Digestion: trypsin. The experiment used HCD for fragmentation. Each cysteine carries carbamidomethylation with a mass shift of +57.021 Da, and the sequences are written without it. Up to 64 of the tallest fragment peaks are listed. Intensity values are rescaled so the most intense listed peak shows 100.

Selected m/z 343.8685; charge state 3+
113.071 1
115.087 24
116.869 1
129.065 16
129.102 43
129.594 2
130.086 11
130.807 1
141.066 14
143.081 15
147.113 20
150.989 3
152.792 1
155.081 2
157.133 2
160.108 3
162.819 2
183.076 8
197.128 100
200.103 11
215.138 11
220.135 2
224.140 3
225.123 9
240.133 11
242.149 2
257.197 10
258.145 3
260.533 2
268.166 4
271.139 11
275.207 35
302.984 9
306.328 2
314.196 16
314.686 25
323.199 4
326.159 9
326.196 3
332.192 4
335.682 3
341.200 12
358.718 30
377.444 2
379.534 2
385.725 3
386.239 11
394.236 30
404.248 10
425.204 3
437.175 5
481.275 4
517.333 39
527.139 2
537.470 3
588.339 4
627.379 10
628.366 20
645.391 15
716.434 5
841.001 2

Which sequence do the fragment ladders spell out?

In neutral form, the 3+ precursor at m/z 343.8685 has a mass of 1028.584 Da.

Reading from the C-terminal end, the y series starts at water plus a proton (19.018):
y1 147.113: +128.095 = K
y2 275.207: +128.094 = K
y3 404.248: +129.041 = E
y4 517.333: +113.085 = L/I
y5 645.391: +128.058 = Q
y6 716.434: +71.043 = A
Interval from the last y ion to the full peptide (MH+): 313.16 = an open gap

Putting the steps together: [gap 313.16]AQLEKK. This is not a full sequence. L is written for L/I.

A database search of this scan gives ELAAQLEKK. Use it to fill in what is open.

The gap of 313.16 is ELA, calculated 313.164.
Calculated mass 1028.587 Da; observed 1028.584 Da.

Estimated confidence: 99%
Peak labels: [(115.087, "int AA-CO"), (129.102, "y1-H2O"), (129.594, "y2-NH3^2+"), (130.086, "y1-NH3"), (143.081, "int AA"), (147.113, "y1"), (200.103, "int AQ"), (215.138, "a2"), (225.123, "b2-H2O"), (240.133, "int EK-H2O"), (242.149, "int QL"), (257.197, "y2-H2O"), (258.145, "int EK"), (271.139, "int AAQ"), (275.207, "y2"), (314.196, "y5-H2O^2+"), (314.686, "y5-NH3^2+"), (323.199, "y5^2+"), (358.718, "y6^2+"), (385.725, "y7-NH3^2+"), (386.239, "y3-H2O"), (394.236, "y7^2+"), (404.248, "y3"), (517.333, "y4"), (627.379, "y5-H2O"), (628.366, "y5-NH3"), (645.391, "y5"), (716.434, "y6")]